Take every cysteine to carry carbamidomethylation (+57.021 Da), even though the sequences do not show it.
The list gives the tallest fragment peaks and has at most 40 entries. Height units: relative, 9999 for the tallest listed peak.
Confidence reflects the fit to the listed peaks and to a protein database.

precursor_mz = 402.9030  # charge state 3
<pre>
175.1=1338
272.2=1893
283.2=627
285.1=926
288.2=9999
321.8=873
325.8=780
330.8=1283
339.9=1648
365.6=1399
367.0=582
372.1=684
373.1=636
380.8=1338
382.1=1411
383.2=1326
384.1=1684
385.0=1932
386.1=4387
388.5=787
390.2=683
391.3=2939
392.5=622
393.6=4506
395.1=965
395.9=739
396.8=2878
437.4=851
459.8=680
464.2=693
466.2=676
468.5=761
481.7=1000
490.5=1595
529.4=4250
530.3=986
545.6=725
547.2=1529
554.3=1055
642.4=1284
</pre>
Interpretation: VGS[Phospho]LKILIQR - strong, 95%
Formula: C51H96N15O16P; Monoisotopic mass: 1205.6897 Da; Precursor mass error: -2.1 ppm; Observed mass: 1205.687 Da; Order not shown by the fragments: G2-L4, L7-Q9
Peak annotations: 386.1 y6(2+), 529.4 y4, 339.9 b6(2+), 547.2 b5-H2O, 175.1 y1, 642.4 y5, 330.8 b6-H2O(2+), 554.3 y9(2+), 530.3 y4 iso1, 285.1 y2-H2O, 321.8 y5(2+), 283.2 b5(2+)

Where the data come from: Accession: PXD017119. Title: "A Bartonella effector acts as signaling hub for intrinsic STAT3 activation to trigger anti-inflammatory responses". Sample species: Mus musculus. Conditions of this sample: strain: JAWS II; extract: TiO2 phosphopeptide enrichment. Source instrument: LTQ Orbitrap Elite. Fragments were measured at unit resolution, so match them within 0.5 m/z.